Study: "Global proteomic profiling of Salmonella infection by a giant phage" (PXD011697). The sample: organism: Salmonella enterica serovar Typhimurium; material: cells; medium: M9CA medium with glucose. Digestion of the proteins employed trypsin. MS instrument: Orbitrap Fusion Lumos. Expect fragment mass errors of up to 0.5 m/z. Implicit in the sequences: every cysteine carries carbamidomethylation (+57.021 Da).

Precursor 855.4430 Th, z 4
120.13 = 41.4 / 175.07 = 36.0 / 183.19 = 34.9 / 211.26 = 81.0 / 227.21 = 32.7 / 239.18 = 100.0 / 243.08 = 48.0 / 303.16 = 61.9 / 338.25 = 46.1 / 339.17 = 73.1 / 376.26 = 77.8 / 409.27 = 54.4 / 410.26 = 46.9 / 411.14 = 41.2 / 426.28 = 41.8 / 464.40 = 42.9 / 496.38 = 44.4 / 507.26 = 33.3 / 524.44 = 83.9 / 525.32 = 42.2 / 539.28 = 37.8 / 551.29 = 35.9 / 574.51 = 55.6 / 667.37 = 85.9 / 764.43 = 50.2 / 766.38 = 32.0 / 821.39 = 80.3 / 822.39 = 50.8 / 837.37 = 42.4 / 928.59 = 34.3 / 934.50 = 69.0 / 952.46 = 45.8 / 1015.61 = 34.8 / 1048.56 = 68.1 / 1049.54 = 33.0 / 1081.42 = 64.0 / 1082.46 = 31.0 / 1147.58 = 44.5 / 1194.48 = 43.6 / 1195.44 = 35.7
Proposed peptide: NVHLSGGVGIGGVLEPLQANPTIIEDNCFIGAR with an M+1 precursor, 0.40; else NVHLSGGVGIGGVLEPLQAN(deam)PTIIEDNCFIGAR, 0.30; else NVHLSGGVGIGGVLEPLQ(deam)ANPTIIEDNCFIGAR, 0.15; else something unlisted, 0.15
Neutral mass: 3417.743 Da (M+1 peak)
Fragment ions for the leading candidate:
  120.13 imm(F)
  175.07 y(1)
  303.16 y(3)
  496.38 b(11)++
  551.29 b(5)
  574.51 b(13)++
  764.43 b(8)
  821.39 b(9)
  822.39 b(9) isotope
  837.37 y(7)
  934.50 b(10)
  952.46 y(8)
  1048.56 b(12)
  1049.54 b(12) isotope
  1081.42 y(9)
  1082.46 y(9) isotope
  1147.58 b(13)
  1194.48 y(10)
  1195.44 y(10) isotope